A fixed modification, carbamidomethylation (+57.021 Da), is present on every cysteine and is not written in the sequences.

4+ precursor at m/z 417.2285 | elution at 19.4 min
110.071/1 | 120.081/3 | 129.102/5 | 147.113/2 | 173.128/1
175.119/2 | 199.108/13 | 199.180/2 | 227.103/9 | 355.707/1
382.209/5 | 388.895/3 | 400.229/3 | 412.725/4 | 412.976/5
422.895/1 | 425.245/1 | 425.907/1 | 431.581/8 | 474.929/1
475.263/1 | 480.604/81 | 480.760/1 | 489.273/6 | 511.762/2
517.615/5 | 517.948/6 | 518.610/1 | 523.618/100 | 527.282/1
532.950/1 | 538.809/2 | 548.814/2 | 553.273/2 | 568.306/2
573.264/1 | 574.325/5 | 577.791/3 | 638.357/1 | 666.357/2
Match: PEFQAVQRGPRPGAR (confidence 98%)
Modified residues: none; Molecular formula: C72H116N26O20; Theoretical neutral mass: 1664.8859 Da; Precursor error: -0.6 ppm; Bond coverage: 8 of 14; Measured neutral mass: 1664.885 Da
Peak annotations:
175.119	y1+
400.229	y4+
355.707	y7++
388.895	y11+++
431.581	y12+++
480.604	y13+++
523.618	y14+++
227.103	b2+
573.264	b5+
422.895	b11+++
425.245	y8-NH3++
489.273	y9-NH3++
538.809	y10-NH3++
574.325	y11-NH3++
638.357	y12-NH3++
199.108	a2+
412.725	precursor-H2O++++
412.976	precursor-NH3++++
120.081	F immonium

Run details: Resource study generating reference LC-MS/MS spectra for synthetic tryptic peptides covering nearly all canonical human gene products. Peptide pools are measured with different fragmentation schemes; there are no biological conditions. Sample details: run type: standard. Fragmentation = HCD. No biological sample was used; the peptides were synthesised.